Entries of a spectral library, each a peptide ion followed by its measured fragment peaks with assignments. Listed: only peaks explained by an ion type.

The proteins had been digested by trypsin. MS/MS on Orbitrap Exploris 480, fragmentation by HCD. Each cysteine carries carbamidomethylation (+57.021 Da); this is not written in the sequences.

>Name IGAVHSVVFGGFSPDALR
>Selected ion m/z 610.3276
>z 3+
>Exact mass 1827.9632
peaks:
* 120.080	100 (imm. F)
* 175.118	9 (y1)
* 286.161	28 (y5 2+)
* 359.238	18 (y3)
* 474.260	16 (y4)
* 571.315	59 (y5)
* 646.361	8 (b7-H2O)
* 658.344	39 (y6)
* 664.373	11 (b7)
* 763.440	19 (b8)
* 862.434	12 (y8)
* 919.457	28 (y9)
* 1024.548	15 (b11)
$$$$
Probability: 0.99

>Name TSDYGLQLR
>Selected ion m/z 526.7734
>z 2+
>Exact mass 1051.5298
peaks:
* 136.074	45 (imm. Y)
* 161.091	99 (a2)
* 171.074	23 (b2-H2O)
* 175.117	27 (y1)
* 189.085	52 (b2)
* 271.174	6 (y2-NH3)
* 286.101	42 (b3-H2O)
* 288.201	14 (y2)
* 304.112	42 (b3)
* 336.116	4 (DYG internal)
* 375.213	3 (y6 2+)
* 399.233	4 (y3-NH3)
* 416.257	27 (y3)
* 529.340	21 (y4)
* 586.361	100 (y5)
* 732.400	4 (y6-NH3)
* 749.423	57 (y6)
* 864.449	62 (y7)
* 933.464	4 (y8-H2O)
* 951.478	14 (y8)
$$$$
Probability: 0.99

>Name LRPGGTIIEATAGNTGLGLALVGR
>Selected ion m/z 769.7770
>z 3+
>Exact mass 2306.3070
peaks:
* 145.096	5 (AT-CO internal)
* 155.080	7 (PG internal)
* 173.091	12 (AT internal)
* 175.117	14 (y1)
* 215.136	18 (TI internal)
* 216.097	6 (NT internal)
* 232.138	46 (y2)
* 243.132	22 (IE internal)
* 253.163	16 (b2-NH3)
* 270.190	18 (b2)
* 273.117	8 (GNT internal)
* 331.205	23 (y3)
* 404.751	17 (b8 2+)
* 444.289	23 (y4)
* 469.273	42 (b9 2+)
* 504.791	20 (b10 2+)
* 515.326	36 (y5)
* 546.309	38 (b11-H2O 2+)
* 555.816	10 (y12-NH3 2+)
* 581.828	21 (b12-H2O 2+)
* 590.836	9 (b12 2+)
* 610.338	6 (b13-H2O 2+)
* 628.409	20 (y6)
* 667.416	6 (a7)
* 676.360	7 (b14 2+)
* 676.874	5 (y15-H2O 2+)
* 685.430	100 (y7)
* 695.412	45 (b7)
* 717.885	9 (b15-H2O 2+)
* 718.383	10 (b15-NH3 2+)
* 726.887	16 (b15 2+)
* 746.389	14 (b16-H2O 2+)
* 755.393	6 (b16 2+)
* 763.766	6 (precursor-H2O 3+)
* 798.517	20 (y8)
* 803.422	7 (b17-NH3 2+)
* 808.497	46 (b8)
* 840.450	8 (b18 2+)
* 855.533	88 (y9)
* 937.538	38 (b9)
* 956.592	32 (y10)
* 1008.575	23 (b10)
* 1010.553	9 (y22-H2O 2+)
* 1053.601	6 (y11-NH3)
* 1070.620	23 (y11)
* 1091.611	13 (b11-H2O)
* 1109.626	31 (b11)
* 1110.619	42 (y12-NH3)
* 1127.645	80 (y12)
* 1180.666	26 (b12)
* 1181.653	22 (y13-NH3)
* 1198.683	29 (y13)
* 1237.688	18 (b13)
* 1299.730	13 (y14)
* 1351.738	6 (b14)
* 1352.747	8 (y15-H2O)
* 1353.732	6 (y15-NH3)
* 1370.769	5 (y15)
* 1499.795	6 (y16)
$$$$
Probability: 0.99